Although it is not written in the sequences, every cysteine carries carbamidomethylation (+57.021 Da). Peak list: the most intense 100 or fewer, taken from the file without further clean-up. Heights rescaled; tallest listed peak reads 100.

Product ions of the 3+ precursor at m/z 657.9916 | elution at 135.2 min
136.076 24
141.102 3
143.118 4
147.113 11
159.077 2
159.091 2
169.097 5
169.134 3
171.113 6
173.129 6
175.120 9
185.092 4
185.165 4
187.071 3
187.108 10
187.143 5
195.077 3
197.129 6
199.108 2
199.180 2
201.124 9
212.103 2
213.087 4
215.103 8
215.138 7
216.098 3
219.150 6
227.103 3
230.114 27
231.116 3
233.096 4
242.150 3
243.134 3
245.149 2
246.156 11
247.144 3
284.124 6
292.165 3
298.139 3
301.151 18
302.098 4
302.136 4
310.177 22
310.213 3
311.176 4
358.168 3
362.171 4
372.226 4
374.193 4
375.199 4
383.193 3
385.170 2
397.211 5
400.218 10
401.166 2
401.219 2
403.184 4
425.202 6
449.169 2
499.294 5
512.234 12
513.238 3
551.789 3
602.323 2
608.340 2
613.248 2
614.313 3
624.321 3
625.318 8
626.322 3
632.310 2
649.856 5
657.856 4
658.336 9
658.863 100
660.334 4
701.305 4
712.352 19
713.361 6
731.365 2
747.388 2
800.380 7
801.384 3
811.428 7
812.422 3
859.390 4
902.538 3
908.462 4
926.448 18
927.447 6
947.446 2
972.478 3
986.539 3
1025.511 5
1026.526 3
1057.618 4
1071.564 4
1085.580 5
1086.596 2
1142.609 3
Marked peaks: 147.113 y1+ +K, 310.177 y2+ +Y, 425.202 y3+ +D, 512.234 y4+ +S, 625.318 y5+ +L, 712.352 y6+ +S, 811.428 y7+ +V, 926.448 y8+ +D, 1025.511 y9+ +V, 230.114 b2+ +TQ, 301.151 b3+ +A, 400.218 b4+ +V, 499.294 b5+ +V, 614.313 b6+ +D, 800.380 b8+ +GE, 947.446 b9+ +F, 292.165 y2-H2O+, 397.211 y7-H2O++, 212.103 b2-H2O+, 213.087 b2-NH3+, 284.124 b3-NH3+, 383.193 b4-NH3+, 372.226 a4+, 143.118 internal-AV-CO, 159.077 internal-GE-CO, 169.097 internal-VS-H2O, 171.113 internal-AV, 173.129 internal-SL-CO, 187.071 internal-GE, 187.108 internal-VS, 201.124 internal-SL, 215.103 internal-VD, 219.150 internal-FV-CO, 247.144 internal-FV, 302.098 internal-DGE, 302.136 internal-DVS, 362.171 internal-FVD, 401.166 internal-VDGE, 403.184 internal-SLSD, 449.169 internal-DGEF, 136.076 imm. Y, 231.116 b2+ 13C, 311.176 y2+ 13C, 401.219 b4+ 13C, 513.238 y4+ 13C, 626.322 y5+ 13C, 713.361 y6+ 13C, 801.384 b8+ 13C, 927.447 y8+ 13C
Rank 1: TQAVVDGEFVDVSLSDYK 0.99
Mods: none
Precursor mass error: +2.9 ppm
Intensity explained: 55%
Protein match: Peroxiredoxin prdx-2 (prdx-2, A0A0K3AUJ9)
Residues: 21-38
Measured neutral mass: 1970.953 Da

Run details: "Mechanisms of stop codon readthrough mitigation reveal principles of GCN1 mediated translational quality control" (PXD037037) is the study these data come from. The study's record names Caenorhabditis elegans and Homo sapiens. Protease for the digest: trypsin. Measured on Q Exactive HF (HCD).